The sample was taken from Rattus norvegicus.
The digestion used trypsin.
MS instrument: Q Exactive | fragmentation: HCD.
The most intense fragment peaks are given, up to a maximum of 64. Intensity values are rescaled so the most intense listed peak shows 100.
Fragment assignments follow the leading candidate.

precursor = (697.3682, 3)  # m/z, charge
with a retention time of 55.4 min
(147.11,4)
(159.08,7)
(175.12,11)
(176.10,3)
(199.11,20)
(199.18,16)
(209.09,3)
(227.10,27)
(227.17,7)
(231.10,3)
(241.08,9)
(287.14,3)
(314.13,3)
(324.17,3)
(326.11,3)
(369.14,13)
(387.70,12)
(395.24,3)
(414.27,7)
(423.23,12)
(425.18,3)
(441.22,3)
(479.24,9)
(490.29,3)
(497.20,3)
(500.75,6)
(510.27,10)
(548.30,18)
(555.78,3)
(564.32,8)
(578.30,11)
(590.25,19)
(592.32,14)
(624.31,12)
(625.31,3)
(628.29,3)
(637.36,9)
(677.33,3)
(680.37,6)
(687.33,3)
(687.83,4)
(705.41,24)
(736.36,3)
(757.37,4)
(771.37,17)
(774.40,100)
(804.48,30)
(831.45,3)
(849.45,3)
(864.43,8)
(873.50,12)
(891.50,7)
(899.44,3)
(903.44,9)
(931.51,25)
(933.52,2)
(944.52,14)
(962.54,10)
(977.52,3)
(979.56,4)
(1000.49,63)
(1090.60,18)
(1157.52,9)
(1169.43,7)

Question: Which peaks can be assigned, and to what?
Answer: 147.11 is y1; 159.08 is internal SA; 199.11 is internal PE-CO; 199.18 is a2; 209.09 is internal PE-H2O; 227.10 is internal PE; 227.17 is b2; 287.14 is internal SAQ; 314.13 is internal PES; 387.70 is y7²⁺; 479.24 is internal INNH; 500.75 is y9²⁺; 548.30 is y5; 555.78 is y10-H2O²⁺; 564.32 is a5; 592.32 is b5; 628.29 is internal PESNSL; 677.33 is y6; 705.41 is b6; 757.37 is y7-NH3; 774.40 is y7; 804.48 is b7; 873.50 is b8-H2O; 891.50 is b8; 903.44 is y8; 944.52 is b9-H2O; 962.54 is b9; 1000.49 is y9; 1090.60 is b10

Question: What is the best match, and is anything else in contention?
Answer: IINNHLVSAQPEPESNSLK
Conf.: 99%

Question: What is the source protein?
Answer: MORC family CW-type zinc finger 3 (Morc3, A0A096MIX0), residues 526 to 544.

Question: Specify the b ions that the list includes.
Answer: b2, b5, b6, b7, b8, b9 and b10.